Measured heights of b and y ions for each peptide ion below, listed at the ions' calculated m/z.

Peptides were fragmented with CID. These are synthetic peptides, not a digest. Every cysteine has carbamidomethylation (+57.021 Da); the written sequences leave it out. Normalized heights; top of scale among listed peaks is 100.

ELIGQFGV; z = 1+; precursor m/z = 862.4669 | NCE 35
```text
322.176/13 y3
356.218/4 b3
413.239/4 b4
450.235/6 y4
507.256/17 y5
541.298/19 b5
620.340/41 y6
688.366/100 b6
733.424/1 y7
745.388/64 b7
```

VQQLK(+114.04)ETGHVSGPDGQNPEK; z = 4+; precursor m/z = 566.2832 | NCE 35
```text
187.108/3 y3^2+
228.134/17 b2
244.129/10 y4^2+
276.155/4 y2
308.158/4 y5^2+
336.669/13 y6^2+
356.193/32 b3
373.208/76 y3
379.200/1 b9^3+
394.183/2 y7^2+
412.223/4 b10^3+
420.732/8 b6^2+
422.202/3 y12^3+
441.233/10 b11^3+
442.709/33 y8^2+
460.241/11 b12^3+
469.277/31 b4
471.256/30 b7^2+
474.892/4 y14^3+
487.251/99 y4
492.592/28 b13^3+
499.767/8 b8^2+
514.736/6 y10^2+
530.934/100 b14^3+
549.941/82 b15^3+
592.627/84 b16^3+
598.619/36 y16^3+
615.310/20 y5
617.831/9 b10^2+
630.642/28 b17^3+
632.799/3 y12^2+
636.313/6 y17^3+
661.347/25 b11^2+
662.992/7 b18^3+
672.331/42 y6
679.000/14 y18^3+
689.857/61 b12^2+
706.007/18 b19^3+
711.415/26 b5
721.686/9 y19^3+
738.384/2 b13^2+
776.355/23 y15^2+
787.358/29 y7
795.897/40 b14^2+
824.408/50 b15^2+
840.457/5 b6
884.411/2 y8
888.437/18 b16^2+
941.505/2 b7
945.459/6 b17^2+
1028.464/1 y10
```

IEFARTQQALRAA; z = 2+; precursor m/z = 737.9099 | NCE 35
```text
243.134/2 b2
317.193/3 y3
390.202/3 b3
423.727/1 b7^2+
430.277/3 y4
487.756/2 b8^2+
501.314/8 y5
507.794/3 y9^2+
523.275/2 b9^2+
543.312/3 y10^2+
579.817/2 b10^2+
617.341/100 b5
629.373/9 y6
657.867/54 b11^2+
681.368/6 y12^2+
693.386/45 b12^2+
718.388/3 b6
757.432/5 y7
846.447/3 b7
858.479/16 y8
974.505/5 b8
1045.542/8 b9
1158.627/7 b10
```

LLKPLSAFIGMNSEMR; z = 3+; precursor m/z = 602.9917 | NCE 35
```text
227.175/2 b2
306.159/8 y2
318.642/1 y5^2+
355.270/8 b3
362.242/1 b7^2+
384.162/5 y6^2+
412.673/10 y7^2+
435.776/29 b8^2+
469.215/24 y8^2+
492.318/51 b9^2+
520.829/27 b10^2+
522.234/18 y4
542.749/4 y9^2+
565.407/1 b5
578.268/1 y10^2+
586.349/15 b11^2+
636.277/34 y5
643.370/11 b12^2+
652.439/2 b6
678.326/2 y12^2+
686.886/8 b13^2+
723.476/10 b7
726.852/7 y13^2+
751.408/10 b14^2+
767.317/31 y6
790.900/8 y14^2+
816.928/8 b15^2+
824.339/100 y7
870.545/45 b8
937.423/9 y8
983.629/12 b9
1040.650/6 b10
```

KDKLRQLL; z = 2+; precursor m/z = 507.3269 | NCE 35
```text
244.129/9 b2
245.186/3 y2
372.224/4 b3
385.766/19 y6^2+
441.780/100 b7^2+
443.279/35 y7^2+
485.308/5 b4
529.346/16 y4
641.409/7 b5
642.430/24 y5
769.468/4 b6
770.525/45 y6
882.552/5 b7
885.552/64 y7
```

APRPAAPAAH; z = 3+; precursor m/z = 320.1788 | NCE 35
```text
156.077/3 y1
169.097/1 b2
198.106/97 y4^2+
227.114/2 y2
233.624/6 y5^2+
247.148/6 b5^2+
269.143/21 y6^2+
282.666/100 b6^2+
298.151/7 y3
331.193/3 b7^2+
395.204/81 y4
402.230/2 b9^2+
444.246/13 y9^2+
466.241/2 y5
493.288/18 b5
564.325/41 b6
```

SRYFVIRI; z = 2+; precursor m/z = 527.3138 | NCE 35
```text
244.140/19 b2
288.203/9 y2
327.174/2 b5^2+
383.716/2 b6^2+
401.287/15 y3
405.747/3 y6^2+
407.204/6 b3
461.767/100 b7^2+
483.798/10 y7^2+
500.355/27 y4
554.272/9 b4
647.424/35 y5
653.341/43 b5
766.425/55 b6
810.487/83 y6
922.526/1 b7
```

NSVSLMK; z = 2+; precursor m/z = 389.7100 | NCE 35
```text
147.113/5 y1
202.082/32 b2
301.151/18 b3
478.269/45 y4
577.338/100 y5
664.370/14 y6
```

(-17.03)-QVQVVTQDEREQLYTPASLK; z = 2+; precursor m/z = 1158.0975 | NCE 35
```text
339.166/28 b3
347.229/8 y3
418.266/3 y4
438.235/30 b4
515.319/95 y5
537.303/17 b5
583.794/1 b10^2+
616.366/45 y6
638.351/10 b6
648.315/3 b11^2+
653.362/4 y11^2+
712.344/3 b12^2+
717.883/26 y12^2+
766.409/2 b7
768.886/12 b13^2+
775.396/3 y13^2+
779.430/23 y7
839.426/4 y14^2+
881.436/5 b8
889.950/19 y15^2+
892.514/21 y8
900.942/6 b15^2+
939.484/16 y16^2+
984.987/1 b17^2+
989.018/5 y17^2+
1010.479/6 b9
1020.572/12 y9
1028.503/1 b18^2+
1053.047/3 y18^2+
1085.045/2 b19^2+
1102.582/1 y19^2+
1149.615/22 y10
1166.580/10 b10
1295.623/22 b11
1305.716/21 y11
1423.681/40 b12
1434.759/47 y12
1536.765/56 b13
1549.786/14 y13
1677.844/5 y14
1699.829/75 b14
1778.892/15 y15
1800.876/100 b15
1877.960/5 y16
1968.966/10 b17
```

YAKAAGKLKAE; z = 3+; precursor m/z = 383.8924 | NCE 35
```text
148.060/6 y1
219.098/4 y2
230.642/2 y4^2+
235.108/9 b2
294.689/2 y5^2+
323.200/5 y6^2+
345.700/7 b7^2+
347.193/8 y3
358.719/4 y7^2+
363.203/3 b3
394.237/11 y8^2+
402.242/2 b8^2+
434.240/2 b4
458.285/64 y9^2+
460.277/24 y4
466.290/8 b9^2+
493.803/100 y10^2+
501.808/8 b10^2+
505.277/3 b5
562.298/4 b6
588.372/1 y5
645.393/3 y6
690.393/2 b7
716.430/4 y7
787.467/9 y8
```

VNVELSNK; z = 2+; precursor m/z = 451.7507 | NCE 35
```text
147.113/3 y1
261.156/1 y2
313.187/11 b3
348.188/1 y3
402.217/2 y7^2+
442.230/100 b4
555.314/24 b5
642.346/9 b6
756.389/27 b7
```